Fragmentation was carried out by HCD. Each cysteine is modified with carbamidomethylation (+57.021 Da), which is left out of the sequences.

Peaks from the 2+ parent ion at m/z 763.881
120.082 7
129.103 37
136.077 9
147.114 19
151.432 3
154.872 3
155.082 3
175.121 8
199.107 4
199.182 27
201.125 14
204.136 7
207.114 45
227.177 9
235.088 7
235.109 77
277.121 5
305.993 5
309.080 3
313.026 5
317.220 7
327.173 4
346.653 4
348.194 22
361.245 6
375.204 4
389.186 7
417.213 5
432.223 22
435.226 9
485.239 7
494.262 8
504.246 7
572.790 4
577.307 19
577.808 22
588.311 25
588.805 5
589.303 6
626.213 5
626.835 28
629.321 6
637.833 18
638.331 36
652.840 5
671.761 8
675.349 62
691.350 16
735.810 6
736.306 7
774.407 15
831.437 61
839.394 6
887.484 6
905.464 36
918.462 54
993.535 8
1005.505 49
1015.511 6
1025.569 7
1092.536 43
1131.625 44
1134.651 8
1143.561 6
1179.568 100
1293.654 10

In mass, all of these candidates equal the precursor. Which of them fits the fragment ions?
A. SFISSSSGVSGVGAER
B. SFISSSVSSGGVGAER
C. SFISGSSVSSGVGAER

SFISSSSGVSGVGAER, listed as A. Count of matched b and y ions: 14 for A, 11 for B and 10 for C.

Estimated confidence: 0.99
Peak identities: 120.082 is imm F | 175.121 is y1 | 201.125 is internal IS | 207.114 is a2 | 235.109 is b2 | 348.194 is b3 | 375.204 is y3 | 417.213 is b4-H2O | 432.223 is y4 | 435.226 is b4 | 504.246 is b5-H2O | 588.311 is y6 | 637.833 is y14-H2O 2+ | 675.349 is y7 | 774.407 is y8 | 831.437 is y9 | 918.462 is y10 | 1005.505 is y11 | 1092.536 is y12 | 1179.568 is y13